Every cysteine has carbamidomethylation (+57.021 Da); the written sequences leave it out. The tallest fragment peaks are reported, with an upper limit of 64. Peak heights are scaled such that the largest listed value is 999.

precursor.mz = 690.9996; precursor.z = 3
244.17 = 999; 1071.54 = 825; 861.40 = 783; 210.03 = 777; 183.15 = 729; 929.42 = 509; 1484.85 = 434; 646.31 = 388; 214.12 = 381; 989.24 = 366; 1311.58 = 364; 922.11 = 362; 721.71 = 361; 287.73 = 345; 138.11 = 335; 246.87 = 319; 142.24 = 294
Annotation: y2 +PK at 244.17, y6 at 646.31, y8 +TN at 861.40, y10 +PL at 1071.54, b2 +VN at 214.12, b8 at 929.42
Proposed sequence: VNEEEKEAAPLTNGESEPK, probability 0.90
Mods: none | Elemental formula: C86H139N23O36 | Precursor error: +0.8 ppm | Share of listed intensity explained: 45% | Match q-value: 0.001 | Neutral mass: 2069.977 Da

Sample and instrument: The digestion used trypsin. MS instrument: Q Exactive | fragmentation: HCD.